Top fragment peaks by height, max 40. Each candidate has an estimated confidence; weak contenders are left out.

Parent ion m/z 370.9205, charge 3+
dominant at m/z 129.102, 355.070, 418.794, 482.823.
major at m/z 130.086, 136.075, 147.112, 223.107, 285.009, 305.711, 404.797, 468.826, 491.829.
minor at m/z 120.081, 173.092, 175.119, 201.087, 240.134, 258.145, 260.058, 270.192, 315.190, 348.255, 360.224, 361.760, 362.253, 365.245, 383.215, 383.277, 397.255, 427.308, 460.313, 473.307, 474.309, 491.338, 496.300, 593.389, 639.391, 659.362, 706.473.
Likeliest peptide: RLLARILQK
Chance of being right: 99%
Monoisotopic mass: 1109.7397 Da
Intensity explained: 43%
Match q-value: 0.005
Protein match: SRR1-like protein (SRRD, Q9UH36)
Precursor neutral mass: 1109.740 Da
Order not shown by the fragments: R1-L2, A4-R5
Peak labels: 129.102 y1-H2O, 130.086 y1-NH3, 147.112 y1, 258.145 y2-NH3, 270.192 b2, 305.711 b5²⁺, 362.253 b6²⁺, 365.245 parent-NH3³⁺, 383.277 b3, 418.794 b7²⁺, 474.309 b8-NH3²⁺, 482.823 b8²⁺, 593.389 b5-NH3, 706.473 b6-NH3

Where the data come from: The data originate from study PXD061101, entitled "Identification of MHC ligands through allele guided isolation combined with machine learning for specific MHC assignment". Sample: Homo sapiens. W6/32 immunoprecipitation of MHC class I from CHAPS lysates, TFA elution, split onto C18 Sep-Pak with 5/20/35/50% ACN or sequential elution, C18 desalting; nanoLC (EASY-nLC 1200, C18-AQ, 44 min) on Orbitrap Exploris 480 / Q Exactive, DDA. Sample conditions: strain: LP-1; material: cell line MHC class I immunopeptides; extract: sequential acetonitrile elution (mix). The experiment did not involve protease digestion of the sample. Fragmentation: HCD.